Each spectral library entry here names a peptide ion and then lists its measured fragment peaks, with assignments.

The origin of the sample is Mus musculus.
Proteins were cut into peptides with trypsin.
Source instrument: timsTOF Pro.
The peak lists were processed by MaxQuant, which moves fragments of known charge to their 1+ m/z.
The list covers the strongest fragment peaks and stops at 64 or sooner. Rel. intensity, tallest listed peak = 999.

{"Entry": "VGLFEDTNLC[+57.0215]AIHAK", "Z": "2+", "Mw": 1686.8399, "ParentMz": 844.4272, "moz": [209.103,270.178,313.118,318.175,354.196,355.207,373.171,392.137,427.282,447.226,448.169,468.289,469.299,475.218,504.299,505.189,521.177,539.332,563.290,567.246,583.259,618.797,627.301,643.311,666.318,668.298,682.828,699.365,700.355,704.296,710.841,713.295,734.354,744.349,762.372,771.869,779.391,804.322,810.390,812.430,813.450,825.345,835.424,836.422,864.390,879.354,909.458,916.346,926.486,928.485,988.475,996.470,1027.531,1036.444,1064.469,1125.469,1142.532,1143.515,1143.566,1202.517,1253.605,1271.609,1418.677,1531.764], "y": [204,142,154,278,194,938,245,269,202,255,146,159,216,163,185,152,152,999,144,177,218,198,459,322,169,165,206,710,497,187,177,163,154,255,240,160,220,158,167,396,593,156,302,414,436,169,140,188,663,187,175,146,825,142,226,200,265,157,635,283,218,706,408,298], "ann": ["int HA","b3","","","","y3","","","","int GLFE","","y4","","","","","","y5","","","","","y11-H2O²⁺","b6-H2O","","","","y6","","","","","","b7-H2O","b7","","","","","y7","","","precursor-H2O²⁺","","","","y8-NH3","","y8","","","","y9","","","","","","","","y11-H2O","y11","y12","y13"]}
Confidence in the match: 99%

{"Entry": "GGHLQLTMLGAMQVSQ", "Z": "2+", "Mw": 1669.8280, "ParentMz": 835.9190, "moz": [242.150,252.109,280.110,308.105,329.180,333.173,377.124,395.138,458.239,461.231,484.243,493.252,514.208,516.275,524.193,578.341,588.783,599.228,604.281,606.289,606.332,634.306,648.392,683.370,707.385,710.358,731.351,776.447,805.907,821.414,827.387,827.918,837.874,837.933,838.896,841.426,887.479,904.505,937.457,951.504,961.532,969.541,990.509,994.473,1008.525,1051.491,1062.564,1073.613,1079.562,1131.634,1196.565,1198.559,1210.602,1338.666,1350.664,1365.738,1366.624,1437.726,1437.737,1473.654,1625.752,1638.819,1655.801,1670.789], "y": [92,102,107,152,98,85,107,110,91,119,64,148,73,78,95,103,79,102,61,269,304,59,136,66,348,62,71,121,61,95,103,63,73,76,145,65,67,125,100,513,686,84,177,88,496,219,60,82,999,338,136,149,216,148,70,72,108,206,81,200,70,218,106,915], "ann": ["int LGA","b3","","","","y3","","","","y4","","b5","","","","a6","","","","","b6","","","","b7","b14-H2O²⁺","","","","","","","","","","","","","","b9","","","b10-H2O","","b10","","","","b11","","","","b12","b13","","","","","b14","","","","",""]}
Confidence in the match: 99%